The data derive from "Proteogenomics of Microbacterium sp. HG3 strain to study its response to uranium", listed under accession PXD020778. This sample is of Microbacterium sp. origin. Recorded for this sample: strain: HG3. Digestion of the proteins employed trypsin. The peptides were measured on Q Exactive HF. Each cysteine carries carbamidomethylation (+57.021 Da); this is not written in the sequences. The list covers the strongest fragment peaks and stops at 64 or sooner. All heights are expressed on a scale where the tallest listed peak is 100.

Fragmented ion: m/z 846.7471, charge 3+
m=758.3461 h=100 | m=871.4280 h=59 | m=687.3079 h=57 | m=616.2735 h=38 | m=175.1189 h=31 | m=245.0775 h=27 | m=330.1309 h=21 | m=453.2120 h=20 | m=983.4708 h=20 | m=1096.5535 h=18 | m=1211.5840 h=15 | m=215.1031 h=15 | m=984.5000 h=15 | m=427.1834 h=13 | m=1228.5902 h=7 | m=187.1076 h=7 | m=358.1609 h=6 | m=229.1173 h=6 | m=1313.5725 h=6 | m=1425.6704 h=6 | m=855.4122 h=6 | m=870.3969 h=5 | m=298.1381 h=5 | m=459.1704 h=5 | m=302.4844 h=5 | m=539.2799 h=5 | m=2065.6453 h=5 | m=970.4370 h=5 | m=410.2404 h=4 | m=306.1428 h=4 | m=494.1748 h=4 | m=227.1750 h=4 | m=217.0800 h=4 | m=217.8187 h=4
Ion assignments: 758.3461: y6, 871.4280: y7, 687.3079: y5, 616.2735: y4, 175.1189: y1, 245.0775: internal DE, 330.1309: internal AEE, 453.2120: y3, 983.4708: b10, 1096.5535: b11, 1211.5840: b12, 215.1031: internal DV, 984.5000: y8, 427.1834: internal PAEE, 1228.5902: y10, 187.1076: internal DV-CO, 358.1609: internal DEL, 229.1173: internal DL, 1425.6704: b14, 870.3969: b9, 298.1381: internal PAE, 459.1704: internal DVDE, 539.2799: b6, 410.2404: b5, 306.1428: internal AAY, 227.1750: internal LI, 217.0800: internal ES
Proposed peptides:
- AGLPAEESDLIDVDELIAAYYDR - possible, 50%
- AGLPAEDTDLIDVDELIAAYYDR - unlikely, 35%